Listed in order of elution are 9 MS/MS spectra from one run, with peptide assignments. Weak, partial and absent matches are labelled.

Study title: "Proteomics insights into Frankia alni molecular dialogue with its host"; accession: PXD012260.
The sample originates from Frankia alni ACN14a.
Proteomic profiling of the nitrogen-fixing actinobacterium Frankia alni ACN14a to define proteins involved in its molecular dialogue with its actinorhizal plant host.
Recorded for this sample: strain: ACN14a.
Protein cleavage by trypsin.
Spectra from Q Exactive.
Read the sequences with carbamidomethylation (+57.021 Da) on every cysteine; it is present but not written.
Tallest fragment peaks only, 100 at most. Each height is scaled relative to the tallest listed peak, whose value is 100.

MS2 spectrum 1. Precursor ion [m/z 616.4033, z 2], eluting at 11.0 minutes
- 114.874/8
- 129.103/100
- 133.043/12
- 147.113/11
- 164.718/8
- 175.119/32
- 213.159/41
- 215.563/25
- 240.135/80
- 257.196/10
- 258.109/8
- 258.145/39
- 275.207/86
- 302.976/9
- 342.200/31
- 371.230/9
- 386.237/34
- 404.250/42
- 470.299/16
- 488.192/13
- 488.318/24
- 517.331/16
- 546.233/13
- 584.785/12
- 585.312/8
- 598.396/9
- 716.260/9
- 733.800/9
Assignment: unidentified

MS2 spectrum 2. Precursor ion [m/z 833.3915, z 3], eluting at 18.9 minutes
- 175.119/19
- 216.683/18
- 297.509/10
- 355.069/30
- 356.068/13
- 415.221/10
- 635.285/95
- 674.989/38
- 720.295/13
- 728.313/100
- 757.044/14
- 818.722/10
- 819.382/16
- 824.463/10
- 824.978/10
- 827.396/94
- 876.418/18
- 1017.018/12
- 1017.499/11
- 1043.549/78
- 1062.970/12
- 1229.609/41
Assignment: STATDRDRGHGDADSAAGGPVESLR - 60%; other - 40%
Identified fragments:
175.119	y1
1043.549	y11
1229.609	y13
876.418	y18++
635.285	b12++
728.313	b14++
827.396	prec-H2O+++

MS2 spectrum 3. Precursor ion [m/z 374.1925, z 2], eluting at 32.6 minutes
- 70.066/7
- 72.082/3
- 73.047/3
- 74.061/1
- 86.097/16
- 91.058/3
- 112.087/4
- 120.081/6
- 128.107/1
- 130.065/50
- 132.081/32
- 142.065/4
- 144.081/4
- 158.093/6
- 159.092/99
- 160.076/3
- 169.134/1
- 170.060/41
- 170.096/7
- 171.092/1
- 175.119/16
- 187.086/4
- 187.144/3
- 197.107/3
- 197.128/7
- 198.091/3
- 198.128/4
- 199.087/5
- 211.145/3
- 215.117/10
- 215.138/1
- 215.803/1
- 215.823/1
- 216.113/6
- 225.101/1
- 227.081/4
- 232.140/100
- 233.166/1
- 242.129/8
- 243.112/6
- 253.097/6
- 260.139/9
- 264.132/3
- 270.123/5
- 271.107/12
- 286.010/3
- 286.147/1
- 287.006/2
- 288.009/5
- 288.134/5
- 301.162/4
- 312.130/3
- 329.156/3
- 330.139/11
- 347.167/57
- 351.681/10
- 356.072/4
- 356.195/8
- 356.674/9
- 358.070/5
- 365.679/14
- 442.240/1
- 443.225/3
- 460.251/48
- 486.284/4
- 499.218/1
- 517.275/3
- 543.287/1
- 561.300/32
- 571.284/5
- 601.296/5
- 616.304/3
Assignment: none found

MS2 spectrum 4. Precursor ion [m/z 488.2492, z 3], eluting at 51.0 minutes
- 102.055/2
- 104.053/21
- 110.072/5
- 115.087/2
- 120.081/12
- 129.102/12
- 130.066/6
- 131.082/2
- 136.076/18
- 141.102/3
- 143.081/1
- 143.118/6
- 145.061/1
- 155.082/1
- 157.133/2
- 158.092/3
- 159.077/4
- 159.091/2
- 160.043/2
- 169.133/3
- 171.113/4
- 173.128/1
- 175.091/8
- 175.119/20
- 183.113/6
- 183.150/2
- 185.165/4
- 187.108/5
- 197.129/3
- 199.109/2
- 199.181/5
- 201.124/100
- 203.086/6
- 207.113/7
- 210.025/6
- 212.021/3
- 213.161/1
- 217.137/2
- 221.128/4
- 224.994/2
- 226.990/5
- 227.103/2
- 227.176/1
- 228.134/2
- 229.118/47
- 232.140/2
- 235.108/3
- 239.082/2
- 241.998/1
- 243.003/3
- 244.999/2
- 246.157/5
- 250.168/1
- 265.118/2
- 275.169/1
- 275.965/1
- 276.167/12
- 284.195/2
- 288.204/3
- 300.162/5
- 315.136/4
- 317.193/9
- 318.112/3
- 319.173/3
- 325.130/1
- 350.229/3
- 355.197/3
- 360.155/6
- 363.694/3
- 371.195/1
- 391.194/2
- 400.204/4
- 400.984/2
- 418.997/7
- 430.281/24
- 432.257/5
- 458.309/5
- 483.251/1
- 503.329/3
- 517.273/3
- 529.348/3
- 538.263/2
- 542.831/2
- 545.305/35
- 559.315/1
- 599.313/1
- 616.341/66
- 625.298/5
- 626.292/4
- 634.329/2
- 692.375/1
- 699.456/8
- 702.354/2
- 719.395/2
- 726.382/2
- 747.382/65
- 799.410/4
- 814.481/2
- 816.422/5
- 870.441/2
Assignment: unassigned

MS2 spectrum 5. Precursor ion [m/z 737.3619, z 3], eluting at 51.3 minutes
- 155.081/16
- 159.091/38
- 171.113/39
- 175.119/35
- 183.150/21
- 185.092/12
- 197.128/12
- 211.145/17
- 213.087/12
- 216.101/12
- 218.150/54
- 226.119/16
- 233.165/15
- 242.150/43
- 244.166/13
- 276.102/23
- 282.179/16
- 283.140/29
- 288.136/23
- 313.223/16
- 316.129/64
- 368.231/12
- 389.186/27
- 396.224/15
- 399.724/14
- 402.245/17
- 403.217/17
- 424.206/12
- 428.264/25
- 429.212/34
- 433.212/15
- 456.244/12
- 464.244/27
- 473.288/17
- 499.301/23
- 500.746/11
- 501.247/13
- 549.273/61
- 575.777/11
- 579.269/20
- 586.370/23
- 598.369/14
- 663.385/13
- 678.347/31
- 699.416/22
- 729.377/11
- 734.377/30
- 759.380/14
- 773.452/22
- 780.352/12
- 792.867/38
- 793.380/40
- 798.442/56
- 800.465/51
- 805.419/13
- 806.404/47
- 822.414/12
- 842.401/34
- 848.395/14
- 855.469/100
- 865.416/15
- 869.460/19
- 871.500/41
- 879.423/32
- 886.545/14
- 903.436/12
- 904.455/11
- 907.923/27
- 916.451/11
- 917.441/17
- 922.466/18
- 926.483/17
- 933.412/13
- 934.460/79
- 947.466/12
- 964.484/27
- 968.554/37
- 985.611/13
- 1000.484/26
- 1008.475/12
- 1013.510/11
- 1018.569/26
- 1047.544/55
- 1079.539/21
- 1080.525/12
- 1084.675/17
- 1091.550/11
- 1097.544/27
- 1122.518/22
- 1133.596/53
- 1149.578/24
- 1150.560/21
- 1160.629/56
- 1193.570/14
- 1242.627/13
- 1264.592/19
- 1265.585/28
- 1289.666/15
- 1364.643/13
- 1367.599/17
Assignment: GPQLMVGYVDAAADRDAFDAK - 90%
Calculated mass: 2209.0474 Da; Precursor mass error: +7.5 ppm; From protein: Long-chain-fatty-acid-CoA ligase (FRAAL5272, Q0RF46)
Identified fragments:
218.150	y2
822.414	y7
1008.475	y9
1150.560	y11
575.777	y11++
1265.585	y12
1364.643	y13
792.867	y15++
842.401	y16++
907.923	y17++
155.081	b2
283.140	b3
396.224	b4
368.231	a4
Likely co-fragmented peptide: GRPTLSWAGSTQLGPDLAGAVR/3 at m/z 737.39, with y1 175.119, y4 402.245, y6 586.370, y8 798.442, y9 855.469, b8 869.460, b9 926.483, y10 968.554, b10 1013.510, b12 1242.627

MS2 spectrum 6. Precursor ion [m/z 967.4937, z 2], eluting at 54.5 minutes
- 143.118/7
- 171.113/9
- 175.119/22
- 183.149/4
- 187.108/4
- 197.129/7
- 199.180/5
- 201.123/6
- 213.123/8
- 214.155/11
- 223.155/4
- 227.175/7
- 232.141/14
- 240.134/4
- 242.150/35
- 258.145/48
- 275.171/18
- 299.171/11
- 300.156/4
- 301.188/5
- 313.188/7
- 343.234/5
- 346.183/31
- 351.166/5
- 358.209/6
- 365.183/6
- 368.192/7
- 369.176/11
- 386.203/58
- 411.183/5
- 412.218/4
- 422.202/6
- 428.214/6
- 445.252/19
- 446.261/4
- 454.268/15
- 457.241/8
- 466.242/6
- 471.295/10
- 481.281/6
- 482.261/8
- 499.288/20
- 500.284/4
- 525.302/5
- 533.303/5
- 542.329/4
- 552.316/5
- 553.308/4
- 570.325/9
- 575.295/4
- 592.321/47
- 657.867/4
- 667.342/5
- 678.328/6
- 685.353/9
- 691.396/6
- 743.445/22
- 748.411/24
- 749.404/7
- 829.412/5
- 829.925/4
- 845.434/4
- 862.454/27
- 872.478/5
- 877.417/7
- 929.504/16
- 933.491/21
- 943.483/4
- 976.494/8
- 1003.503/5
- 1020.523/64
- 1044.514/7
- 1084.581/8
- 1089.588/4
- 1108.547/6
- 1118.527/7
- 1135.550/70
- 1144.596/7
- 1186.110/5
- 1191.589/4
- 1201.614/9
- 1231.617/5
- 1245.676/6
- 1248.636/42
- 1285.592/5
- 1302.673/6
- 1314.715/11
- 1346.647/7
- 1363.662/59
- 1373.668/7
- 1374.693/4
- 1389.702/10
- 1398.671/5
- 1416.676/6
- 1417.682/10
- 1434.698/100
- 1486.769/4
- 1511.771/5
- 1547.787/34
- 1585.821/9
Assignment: SGLQIADLDSANGVFVNGR via the M+1 peak - 90%
Calculated mass: 1931.9701 Da
Identified fragments:
175.119	y1
232.141	y2
346.183	y3
445.252	y4
592.321	y5
748.411	y7
862.454	y8
933.491	y9
1020.523	y10
1135.550	y11
1248.636	y12
1363.662	y13
1434.698	y14
1547.787	y15
258.145	b3
386.203	b4
499.288	b5
570.325	b6
685.353	b7
575.295	y5-NH3
845.434	y8-NH3
1003.503	y10-NH3
1118.527	y11-NH3
1231.617	y12-NH3
1346.647	y13-NH3
1416.676	y14-H2O
1417.682	y14-NH3
829.412	y16-H2O++
240.134	b3-H2O
368.192	b4-H2O
369.176	b4-NH3
481.281	b5-H2O
482.261	b5-NH3
552.316	b6-H2O
667.342	b7-H2O
358.209	a4
471.295	a5
542.329	a6
143.118	GL-CO internal
171.113	GL internal
214.155	LQ-CO internal
242.150	LQ internal
299.171	GLQ internal
300.156	IAD internal
313.188	QIA internal
428.214	QIAD internal

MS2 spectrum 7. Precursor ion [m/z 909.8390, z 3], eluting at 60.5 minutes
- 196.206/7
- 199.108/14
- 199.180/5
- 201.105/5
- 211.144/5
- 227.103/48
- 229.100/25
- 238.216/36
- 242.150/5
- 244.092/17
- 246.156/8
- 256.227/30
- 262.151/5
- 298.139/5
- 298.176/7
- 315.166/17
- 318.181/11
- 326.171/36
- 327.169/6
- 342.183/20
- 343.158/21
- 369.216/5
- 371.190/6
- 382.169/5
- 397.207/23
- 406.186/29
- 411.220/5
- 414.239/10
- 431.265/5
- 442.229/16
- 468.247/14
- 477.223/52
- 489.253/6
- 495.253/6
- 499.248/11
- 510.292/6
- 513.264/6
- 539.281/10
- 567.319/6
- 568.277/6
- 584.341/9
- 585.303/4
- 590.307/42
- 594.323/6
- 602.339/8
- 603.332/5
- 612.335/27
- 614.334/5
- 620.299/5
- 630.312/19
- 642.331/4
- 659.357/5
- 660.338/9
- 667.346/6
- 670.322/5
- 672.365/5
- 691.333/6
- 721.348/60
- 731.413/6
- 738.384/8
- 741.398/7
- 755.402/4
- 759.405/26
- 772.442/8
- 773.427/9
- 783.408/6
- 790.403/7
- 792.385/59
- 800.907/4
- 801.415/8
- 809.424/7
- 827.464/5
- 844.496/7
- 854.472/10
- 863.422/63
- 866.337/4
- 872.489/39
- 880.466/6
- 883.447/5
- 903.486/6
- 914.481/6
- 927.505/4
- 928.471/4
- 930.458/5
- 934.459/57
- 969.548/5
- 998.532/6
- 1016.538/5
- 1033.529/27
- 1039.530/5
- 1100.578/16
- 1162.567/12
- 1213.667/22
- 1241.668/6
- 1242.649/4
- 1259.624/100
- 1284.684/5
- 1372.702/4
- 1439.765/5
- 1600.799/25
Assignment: no reliable match

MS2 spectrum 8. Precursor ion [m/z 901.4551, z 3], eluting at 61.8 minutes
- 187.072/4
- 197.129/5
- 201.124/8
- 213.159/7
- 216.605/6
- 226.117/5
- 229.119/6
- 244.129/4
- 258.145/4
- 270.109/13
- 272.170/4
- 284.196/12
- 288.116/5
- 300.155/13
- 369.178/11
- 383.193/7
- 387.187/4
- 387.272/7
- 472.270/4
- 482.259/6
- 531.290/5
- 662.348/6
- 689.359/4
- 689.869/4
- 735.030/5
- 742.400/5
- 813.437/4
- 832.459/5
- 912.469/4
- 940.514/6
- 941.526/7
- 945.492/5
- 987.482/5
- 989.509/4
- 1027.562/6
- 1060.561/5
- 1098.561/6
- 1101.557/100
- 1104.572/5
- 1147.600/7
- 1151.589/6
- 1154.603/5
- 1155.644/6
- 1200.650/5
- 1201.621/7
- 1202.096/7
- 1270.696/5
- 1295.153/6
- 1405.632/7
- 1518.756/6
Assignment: none found

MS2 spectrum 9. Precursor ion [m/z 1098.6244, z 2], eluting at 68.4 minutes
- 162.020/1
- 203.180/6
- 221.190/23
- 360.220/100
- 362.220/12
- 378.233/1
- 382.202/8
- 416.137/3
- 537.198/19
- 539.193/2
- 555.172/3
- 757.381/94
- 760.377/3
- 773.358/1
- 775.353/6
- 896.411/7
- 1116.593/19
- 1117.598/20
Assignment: not identified